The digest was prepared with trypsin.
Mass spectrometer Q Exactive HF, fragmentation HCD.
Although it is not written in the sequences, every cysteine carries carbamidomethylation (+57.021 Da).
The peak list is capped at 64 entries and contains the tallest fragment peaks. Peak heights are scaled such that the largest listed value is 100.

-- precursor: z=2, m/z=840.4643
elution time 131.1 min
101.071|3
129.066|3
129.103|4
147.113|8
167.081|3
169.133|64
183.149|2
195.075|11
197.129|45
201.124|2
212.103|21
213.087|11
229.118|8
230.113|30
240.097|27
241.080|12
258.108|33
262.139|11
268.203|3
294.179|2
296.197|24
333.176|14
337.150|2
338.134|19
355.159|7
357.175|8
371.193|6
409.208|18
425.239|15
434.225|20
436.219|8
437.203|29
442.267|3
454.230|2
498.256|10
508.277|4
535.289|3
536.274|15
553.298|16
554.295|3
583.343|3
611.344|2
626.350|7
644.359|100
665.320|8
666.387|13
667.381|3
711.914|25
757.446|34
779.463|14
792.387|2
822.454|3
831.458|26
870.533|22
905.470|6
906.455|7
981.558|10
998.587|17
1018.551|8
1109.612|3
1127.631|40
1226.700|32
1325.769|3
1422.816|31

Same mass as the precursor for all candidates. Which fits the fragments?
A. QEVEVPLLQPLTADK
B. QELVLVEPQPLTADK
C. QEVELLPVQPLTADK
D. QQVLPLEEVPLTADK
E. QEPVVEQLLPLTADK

The peptide is QEPVVEQLLPLTADK (E). Ion types: b and y; matched: 10 for A, 10 for B, 9 for C, 5 for D and 17 for E.

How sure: near certain
Marked peaks: 101.07 -> a1, 129.10 -> y1-18, 147.11 -> y1, 169.13 -> internal-PV-28, 197.13 -> internal-PV, 201.12 -> internal-VE-28, 229.12 -> internal-VE, 230.11 -> a2, 240.10 -> b2-18, 241.08 -> b2-17, 258.11 -> b2, 262.14 -> y2, 296.20 -> internal-PVV, 333.18 -> y3, 337.15 -> b3-18, 338.13 -> b3-17, 355.16 -> b3, 357.18 -> internal-VEQ, 371.19 -> internal-EQL, 425.24 -> internal-EPVV, 434.23 -> y4, 436.22 -> b4-18, 437.20 -> b4-17, 454.23 -> b4, 498.26 -> internal-PLTAD, 535.29 -> b5-18, 536.27 -> b5-17, 553.30 -> b5, 626.35 -> y6-18, 644.36 -> y6, 665.32 -> b6-17, 666.39 -> internal-PVVEQL, 711.91 -> y13^2, 757.45 -> y7, 792.39 -> b7-18, 831.46 -> p-18^2, 870.53 -> y8, 905.47 -> b8-18, 906.46 -> b8-17, 981.56 -> y9-17, 998.59 -> y9, 1018.55 -> b9-18, 1109.61 -> y10-18, 1127.63 -> y10, 1226.70 -> y11, 1325.77 -> y12, 1422.82 -> y13